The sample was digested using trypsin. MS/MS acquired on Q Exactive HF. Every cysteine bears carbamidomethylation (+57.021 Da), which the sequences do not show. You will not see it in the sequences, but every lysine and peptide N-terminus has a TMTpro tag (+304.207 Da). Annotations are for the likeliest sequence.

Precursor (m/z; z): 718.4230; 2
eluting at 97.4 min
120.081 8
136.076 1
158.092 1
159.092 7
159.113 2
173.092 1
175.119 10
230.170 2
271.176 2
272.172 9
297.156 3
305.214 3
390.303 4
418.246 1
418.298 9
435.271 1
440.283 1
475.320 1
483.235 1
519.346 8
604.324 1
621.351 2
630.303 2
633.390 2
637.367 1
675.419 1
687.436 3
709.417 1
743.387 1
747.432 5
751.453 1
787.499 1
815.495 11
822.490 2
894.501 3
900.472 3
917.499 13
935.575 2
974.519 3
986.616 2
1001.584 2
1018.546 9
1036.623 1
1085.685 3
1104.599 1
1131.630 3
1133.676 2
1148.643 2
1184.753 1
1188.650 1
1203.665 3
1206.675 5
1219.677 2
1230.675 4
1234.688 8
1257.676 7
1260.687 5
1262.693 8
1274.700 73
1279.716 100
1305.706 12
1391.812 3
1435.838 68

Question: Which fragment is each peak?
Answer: 175.12 [y1 +R]; 435.27 [y3 +FL]; 621.35 [y4 +W]; 917.50 [y7 +PAQ]; 1018.55 [y8 +T]; 418.30 [b1 +L]; 519.35 [b2 +T]; 687.44 [b4 +PA]; 815.50 [b5 +Q]; 1148.64 [b7 +WF]; 158.09 [y1-NH3]; 271.18 [y2-NH3]; 418.25 [y3-NH3]; 604.32 [y4-NH3]; 900.47 [y7-NH3]; 390.30 [a1]; 787.50 [a5]; 709.42 [prec-H2O(2+)]; 1435.84 [prec]; 297.16 [internal-PAQ]; 483.24 [internal-PAQW]; 630.30 [internal-PAQWF]; 743.39 [internal-PAQWFL]; 120.08 [Imm-F]; 159.09 [Imm-W]; 305.21 [cleaved tag]

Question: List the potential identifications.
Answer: LTPAQWFLR
Certainty: secure, 99%